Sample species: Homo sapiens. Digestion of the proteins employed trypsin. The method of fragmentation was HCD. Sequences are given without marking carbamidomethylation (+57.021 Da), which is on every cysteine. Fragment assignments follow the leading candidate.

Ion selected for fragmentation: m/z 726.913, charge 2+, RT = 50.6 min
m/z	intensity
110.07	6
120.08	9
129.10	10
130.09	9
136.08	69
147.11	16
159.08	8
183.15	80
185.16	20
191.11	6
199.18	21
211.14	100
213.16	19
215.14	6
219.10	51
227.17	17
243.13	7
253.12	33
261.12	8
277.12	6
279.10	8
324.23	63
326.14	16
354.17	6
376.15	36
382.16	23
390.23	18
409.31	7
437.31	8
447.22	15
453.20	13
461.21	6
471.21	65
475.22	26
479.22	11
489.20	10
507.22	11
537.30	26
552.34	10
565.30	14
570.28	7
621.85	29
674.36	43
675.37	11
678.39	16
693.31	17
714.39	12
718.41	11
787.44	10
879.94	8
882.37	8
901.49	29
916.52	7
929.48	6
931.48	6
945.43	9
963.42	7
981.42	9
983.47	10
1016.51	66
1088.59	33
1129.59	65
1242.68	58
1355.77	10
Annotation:
147.11,y(1)
390.23,y(4)
537.30,y(5)
674.36,y(6)
787.44,y(7)
901.49,y(8)
1016.51,y(9)
1129.59,y(10)
565.30,y(10)++
1242.68,y(11)
621.85,y(11)++
1355.77,y(12)
678.39,y(12)++
211.14,b(2)
324.23,b(3)
437.31,b(4)
552.34,b(5)
916.52,b(8)
129.10,y(1)-H2O
130.09,y(1)-NH3
183.15,a(2)
409.31,a(4)
199.18,internal LL-CO
227.17,internal LL
110.07,imm(H)
120.08,imm(F)
Hits:
- PLLLDNIHFSGVK (prob. 0.99)
Modified residues: none
Elemental formula: C68H109N17O18
Bond coverage: 10 of 12
Protein: Interleukin-1 receptor type 1 (IL1R1, P14778)
Position in protein: 166-178
Organism: Homo sapiens
Neutral mass: 1451.811 Da